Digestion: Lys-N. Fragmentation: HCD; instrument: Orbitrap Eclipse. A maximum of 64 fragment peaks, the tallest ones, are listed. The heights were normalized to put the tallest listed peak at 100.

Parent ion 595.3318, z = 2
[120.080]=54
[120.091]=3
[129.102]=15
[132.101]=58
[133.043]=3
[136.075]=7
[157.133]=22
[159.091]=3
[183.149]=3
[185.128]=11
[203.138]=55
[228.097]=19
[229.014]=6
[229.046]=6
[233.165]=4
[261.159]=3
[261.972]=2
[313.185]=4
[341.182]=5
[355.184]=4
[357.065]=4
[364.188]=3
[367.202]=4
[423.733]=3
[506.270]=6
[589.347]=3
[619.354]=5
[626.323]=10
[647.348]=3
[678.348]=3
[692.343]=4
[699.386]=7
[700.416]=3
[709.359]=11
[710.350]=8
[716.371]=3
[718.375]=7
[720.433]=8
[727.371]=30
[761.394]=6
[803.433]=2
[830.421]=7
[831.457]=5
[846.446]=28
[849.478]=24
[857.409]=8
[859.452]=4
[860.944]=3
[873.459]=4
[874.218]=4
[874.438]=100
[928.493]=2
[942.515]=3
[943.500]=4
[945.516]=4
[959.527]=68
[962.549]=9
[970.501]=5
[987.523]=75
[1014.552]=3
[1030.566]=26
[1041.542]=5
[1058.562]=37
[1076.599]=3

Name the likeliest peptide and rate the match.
{"(+42.01)-ANLERTFIAI": "99%"}

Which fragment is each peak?
ion	m/z
immonium F	120.08
y1	132.10
y2-H2O	185.13
y2	203.14
b2	228.10
FI-CO internal	233.17
FI internal	261.16
a3	313.19
b3	341.18
b6-H2O++	355.18
b6++	364.19
b5	626.32
b6-H2O	709.36
b6-NH3	710.35
y6	720.43
b6	727.37
a7	846.45
y7	849.48
b7-NH3	857.41
b7	874.44
a8	959.53
b8-NH3	970.50
b8	987.52
a9	1030.57
b9-NH3	1041.54
b9	1058.56
y9	1076.60

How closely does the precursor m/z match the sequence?
The calculated m/z equals 595.3324; accordingly, the error equals -1.0 ppm.